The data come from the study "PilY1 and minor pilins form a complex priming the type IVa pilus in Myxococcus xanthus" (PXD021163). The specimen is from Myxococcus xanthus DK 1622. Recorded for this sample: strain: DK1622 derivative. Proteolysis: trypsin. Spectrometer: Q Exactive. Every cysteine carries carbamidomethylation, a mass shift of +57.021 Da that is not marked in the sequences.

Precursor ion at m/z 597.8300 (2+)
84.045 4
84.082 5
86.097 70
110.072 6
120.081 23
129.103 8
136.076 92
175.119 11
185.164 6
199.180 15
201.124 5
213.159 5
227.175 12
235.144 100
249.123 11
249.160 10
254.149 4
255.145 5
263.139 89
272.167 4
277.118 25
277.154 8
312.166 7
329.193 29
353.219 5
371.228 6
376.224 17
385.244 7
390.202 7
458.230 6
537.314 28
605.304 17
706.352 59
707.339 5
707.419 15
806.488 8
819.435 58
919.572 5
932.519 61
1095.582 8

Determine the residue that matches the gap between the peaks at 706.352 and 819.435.
The observed gap, 113.083, agrees with the residue mass of leucine or isoleucine (L/I), 113.084.

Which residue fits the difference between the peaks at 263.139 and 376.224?
The interval measures 113.085 and matches leucine or isoleucine (L/I), residue mass 113.084.

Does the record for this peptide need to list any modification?
Nope.

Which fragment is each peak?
{"y1 +R": 175.119, "y3 +GP": 329.193, "y5 +FE": 605.304, "y6 +T": 706.352, "y7 +L": 819.435, "y8 +L": 932.519, "y9 +Y": 1095.582, "b2 +VY": 263.139, "b3 +L": 376.224, "y2-17": 255.145, "y3-17": 312.166, "a2": 235.144, "internal LL-28": 199.180, "internal LL": 227.175, "internal TF": 249.123, "internal YL-28": 249.160, "internal YL": 277.154, "Imm-E-18": 84.045, "Imm-L/I": 86.097, "Imm-F": 120.081, "Imm-Y": 136.076}

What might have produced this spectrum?
1. VYLLTFEGPR - 99%
Another precursor seems to contribute: FELVGIPPAPR (2+), giving b2 277.118, b3 390.202, y5 537.314, y7 707.419, y8 806.488, y9 919.572